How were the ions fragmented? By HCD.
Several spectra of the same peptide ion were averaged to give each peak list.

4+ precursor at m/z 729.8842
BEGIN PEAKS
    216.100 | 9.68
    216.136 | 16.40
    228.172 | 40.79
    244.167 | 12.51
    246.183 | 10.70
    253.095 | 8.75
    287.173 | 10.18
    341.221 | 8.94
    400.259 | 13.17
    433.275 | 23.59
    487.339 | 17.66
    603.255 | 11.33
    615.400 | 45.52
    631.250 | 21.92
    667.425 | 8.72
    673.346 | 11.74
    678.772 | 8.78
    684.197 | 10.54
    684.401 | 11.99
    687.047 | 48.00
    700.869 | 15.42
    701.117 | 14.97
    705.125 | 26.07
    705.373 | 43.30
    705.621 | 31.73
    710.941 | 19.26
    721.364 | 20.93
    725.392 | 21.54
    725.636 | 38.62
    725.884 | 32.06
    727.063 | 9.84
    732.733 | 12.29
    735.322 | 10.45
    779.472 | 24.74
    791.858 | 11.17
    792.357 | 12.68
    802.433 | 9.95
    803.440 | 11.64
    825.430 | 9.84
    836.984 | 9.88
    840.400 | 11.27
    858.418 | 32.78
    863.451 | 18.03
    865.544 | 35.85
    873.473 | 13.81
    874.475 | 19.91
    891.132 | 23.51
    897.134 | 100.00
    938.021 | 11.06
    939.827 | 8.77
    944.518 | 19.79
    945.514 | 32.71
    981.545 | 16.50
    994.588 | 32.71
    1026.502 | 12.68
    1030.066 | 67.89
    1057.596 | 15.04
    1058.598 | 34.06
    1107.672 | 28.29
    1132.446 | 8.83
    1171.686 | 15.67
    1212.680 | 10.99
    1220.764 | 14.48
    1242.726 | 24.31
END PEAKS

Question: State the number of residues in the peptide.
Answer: It contains 25 residues.

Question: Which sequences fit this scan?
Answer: VKTNYDHPSAMDHSLLLEHLQALKR [very high, 99%]

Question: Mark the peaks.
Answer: y4 = 487.339; y5 = 615.400; y7 = 865.544; y7^2+ = 433.275; y8 = 994.588; y9 = 1107.672; y10 = 1220.764; y11^2+ = 667.425; y12^2+ = 710.941; y13^2+ = 779.472; y14^2+ = 836.984; y16^2+ = 938.021; y17^2+ = 981.545; y18^2+ = 1030.066; y18^3+ = 687.047; y19^3+ = 732.733; y21^3+ = 825.430; y22^3+ = 863.451; y23^3+ = 897.134; y24^3+ = 939.827; y24^4+ = 705.125; b2 = 228.172; b6 = 721.364; b7 = 858.418; b14^2+ = 792.357; b18^2+ = 1026.502; b7-H2O = 840.400; prec-H2O^4+ = 725.392; prec-NH3^4+ = 725.636; TN internal = 216.100; DH internal = 253.095; y24^4+ iso1 = 705.373; y24^4+ iso2 = 705.621; prec-NH3^4+ iso1 = 725.884